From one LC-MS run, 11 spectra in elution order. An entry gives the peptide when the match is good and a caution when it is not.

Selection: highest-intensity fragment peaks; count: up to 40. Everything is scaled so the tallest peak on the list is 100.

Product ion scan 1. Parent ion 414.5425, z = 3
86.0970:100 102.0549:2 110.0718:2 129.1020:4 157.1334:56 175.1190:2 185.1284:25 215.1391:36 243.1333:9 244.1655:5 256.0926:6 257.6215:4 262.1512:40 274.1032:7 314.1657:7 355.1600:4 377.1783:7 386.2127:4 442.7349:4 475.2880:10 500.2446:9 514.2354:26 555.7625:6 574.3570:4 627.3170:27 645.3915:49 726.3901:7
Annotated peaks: 175.1190 y1 | 262.1512 y2 | 377.1783 y3 | 514.2354 y4 | 257.6215 y4²⁺ | 627.3170 y5 | 314.1657 y5²⁺ | 726.3901 y6 | 442.7349 y8²⁺ | 500.2446 y9²⁺ | 243.1333 b2 | 555.7625 y10-H2O²⁺ | 215.1391 a2 | 256.0926 internal-DGT-H2O | 274.1032 internal-DGT | 86.0970 immonium L/I | 102.0549 immonium E | 110.0718 immonium H
What it could be:
  LEDGTVLHDSR [0.99]

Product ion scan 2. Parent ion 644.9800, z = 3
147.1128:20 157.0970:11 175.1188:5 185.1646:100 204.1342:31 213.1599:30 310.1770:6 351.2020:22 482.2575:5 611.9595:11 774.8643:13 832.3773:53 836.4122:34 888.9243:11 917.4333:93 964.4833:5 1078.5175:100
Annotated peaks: 147.1128 y1 | 310.1770 y2 | 774.8643 y13²⁺ | 832.3773 y14²⁺ | 888.9243 y15²⁺ | 917.4333 y16²⁺ | 611.9595 y16³⁺ | 157.0970 b2
What it could be:
  VGLDC[Carbamidomethyl]WHEAKEAGVAYK [0.90]

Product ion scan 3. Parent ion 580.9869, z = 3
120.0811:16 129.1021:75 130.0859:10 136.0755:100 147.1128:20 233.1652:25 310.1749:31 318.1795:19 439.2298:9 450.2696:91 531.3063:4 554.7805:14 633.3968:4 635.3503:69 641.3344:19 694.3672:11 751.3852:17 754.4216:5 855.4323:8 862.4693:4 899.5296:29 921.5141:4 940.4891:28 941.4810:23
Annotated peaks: 147.1128 y1 | 310.1749 y2 | 633.3968 y5 | 862.4693 y7 | 531.3063 b4 | 694.3672 b5 | 751.3852 b6 | 554.7805 b9²⁺ | 129.1021 y1-H2O | 130.0859 y1-NH3 | 120.0811 immonium F | 136.0755 immonium Y
What it could be:
  LRNFYGKDNPLIYK [0.99]
Probable second peptide in the scan: RAQIDGLEGYPVYTR [z=3] - 439.2298 y3 | 635.3503 y5 | 641.3344 b6 | 754.4216 b7 | 855.4323 y7 | 940.4891 b9

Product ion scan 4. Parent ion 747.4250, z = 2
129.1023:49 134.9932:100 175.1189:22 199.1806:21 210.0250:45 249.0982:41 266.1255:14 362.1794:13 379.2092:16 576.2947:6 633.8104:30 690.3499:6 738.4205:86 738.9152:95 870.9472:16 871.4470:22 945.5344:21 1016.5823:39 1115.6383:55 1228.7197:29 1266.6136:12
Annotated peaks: 175.1189 y1 | 945.5344 y8 | 1016.5823 y9 | 1115.6383 y10 | 1228.7197 y11 | 266.1255 b2 | 379.2092 b3 | 249.0982 b2-NH3 | 362.1794 b3-NH3 | 738.4205 prec-H2O²⁺ | 738.9152 prec-NH3²⁺
What it could be:
  QHIVAALEESLKR [0.90]

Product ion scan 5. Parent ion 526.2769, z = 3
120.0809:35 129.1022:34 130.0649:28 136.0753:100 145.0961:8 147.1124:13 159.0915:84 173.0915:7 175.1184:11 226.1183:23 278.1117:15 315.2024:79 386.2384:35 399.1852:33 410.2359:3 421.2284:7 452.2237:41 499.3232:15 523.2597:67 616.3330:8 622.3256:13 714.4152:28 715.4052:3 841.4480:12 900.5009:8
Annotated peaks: 147.1124 y1 | 315.2024 y3 | 386.2384 y4 | 499.3232 y5 | 714.4152 y7 | 900.5009 y8 | 173.0915 b2 | 129.1022 y1-H2O | 145.0961 a2 | 410.2359 internal-QLAP | 120.0809 immonium F | 159.0915 immonium W
What it could be:
  ATFNSGVWSQLAPAK [0.99]

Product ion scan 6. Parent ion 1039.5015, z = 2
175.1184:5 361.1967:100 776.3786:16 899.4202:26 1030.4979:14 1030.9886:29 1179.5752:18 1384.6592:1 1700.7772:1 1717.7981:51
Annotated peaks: 175.1184 y1 | 361.1967 y2 | 1179.5752 y10 | 776.3786 y13²⁺ | 899.4202 b8 | 1384.6592 b13 | 1717.7981 b16 | 1700.7772 b16-NH3 | 1030.4979 prec-H2O²⁺ | 1030.9886 prec-NH3²⁺
What it could be:
  NPSIDRTDGISVEFADWR [0.90]

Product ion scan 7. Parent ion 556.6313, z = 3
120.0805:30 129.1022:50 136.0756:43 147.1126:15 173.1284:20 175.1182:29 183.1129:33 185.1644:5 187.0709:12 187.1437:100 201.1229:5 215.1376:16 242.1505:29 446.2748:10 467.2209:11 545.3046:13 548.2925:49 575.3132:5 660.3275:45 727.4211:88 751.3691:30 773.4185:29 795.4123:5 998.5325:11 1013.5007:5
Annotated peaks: 175.1182 y1 | 545.3046 y4 | 660.3275 y5 | 773.4185 y6 | 998.5325 y8 | 548.2925 y9²⁺ | 242.1505 b2
What it could be:
  LQMLSPPQLDELQR [0.99]

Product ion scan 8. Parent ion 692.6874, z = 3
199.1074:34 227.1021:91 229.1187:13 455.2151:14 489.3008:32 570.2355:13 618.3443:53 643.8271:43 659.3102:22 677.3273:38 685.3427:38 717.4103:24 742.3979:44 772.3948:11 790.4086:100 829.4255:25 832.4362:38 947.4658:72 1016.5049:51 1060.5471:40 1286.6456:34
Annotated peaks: 489.3008 y4 | 618.3443 y5 | 717.4103 y6 | 832.4362 y7 | 947.4658 y8 | 1060.5471 y9 | 1286.6456 y11 | 643.8271 y11²⁺ | 677.3273 b6 | 790.4086 b7 | 1016.5049 b9 | 659.3102 b6-H2O | 772.3948 b7-H2O | 199.1074 internal-PE-CO | 227.1021 internal-PE | 229.1187 internal-LD | 455.2151 internal-PELD | 570.2355 internal-PELDD
What it could be:
  KADFQSLPELDDVETQLK [0.90]

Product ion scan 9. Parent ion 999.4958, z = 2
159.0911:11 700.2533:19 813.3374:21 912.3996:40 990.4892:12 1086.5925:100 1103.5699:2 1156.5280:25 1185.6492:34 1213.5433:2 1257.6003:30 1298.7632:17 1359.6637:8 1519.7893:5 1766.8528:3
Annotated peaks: 1086.5925 y10 | 1185.6492 y11 | 1298.7632 y12 | 700.2533 b6 | 813.3374 b7 | 912.3996 b8 | 990.4892 prec-H2O²⁺
What it could be:
  MNDMAHLVPAALPDSIFR [0.60]

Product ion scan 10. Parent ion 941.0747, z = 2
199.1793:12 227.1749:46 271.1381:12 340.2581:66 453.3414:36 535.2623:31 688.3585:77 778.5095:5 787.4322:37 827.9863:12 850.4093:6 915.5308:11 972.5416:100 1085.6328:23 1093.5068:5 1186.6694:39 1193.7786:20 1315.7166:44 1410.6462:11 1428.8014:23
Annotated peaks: 688.3585 y6 | 787.4322 y7 | 915.5308 y8 | 972.5416 y9 | 1085.6328 y10 | 1186.6694 y11 | 1315.7166 y12 | 1428.8014 y13 | 827.9863 y15²⁺ | 227.1749 b2 | 340.2581 b3 | 453.3414 b4 | 1193.7786 b11 | 778.5095 b7-H2O | 199.1793 a2
What it could be:
  LILLLETLGKVPESISR [0.50]
  LLLLIETLGKVPESISR [0.50]
The sequence fits with Ile and with Leu.

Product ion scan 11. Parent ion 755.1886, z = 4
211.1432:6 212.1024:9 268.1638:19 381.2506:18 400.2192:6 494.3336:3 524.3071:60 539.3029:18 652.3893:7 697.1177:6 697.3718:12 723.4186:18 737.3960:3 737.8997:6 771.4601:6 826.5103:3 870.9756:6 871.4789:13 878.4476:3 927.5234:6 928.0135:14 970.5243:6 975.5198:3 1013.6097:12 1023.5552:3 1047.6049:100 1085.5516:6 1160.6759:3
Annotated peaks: 539.3029 y4 | 652.3893 y5 | 723.4186 y6 | 1047.6049 y9 | 524.3071 y9²⁺ | 1160.6759 y10 | 400.2192 b4 | 970.5243 b9 | 1085.5516 b10 | 737.3960 b13²⁺ | 211.1432 internal-IP | 212.1024 internal-PN
What it could be:
  DGKVESQLIDFKLSIAIIPNLAIHLNR [0.90]

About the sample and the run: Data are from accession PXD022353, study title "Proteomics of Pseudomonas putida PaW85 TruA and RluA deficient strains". This one is from Pseudomonas putida KT2440. Sample conditions: strain: PaW85 (KT2440 isogenic); material: whole cells; genotype: truA deletion; medium: M9 glucose + casamino acids; time: mid-log phase. Protein digestion was performed with trypsin. The peptides were measured on LTQ Orbitrap XL.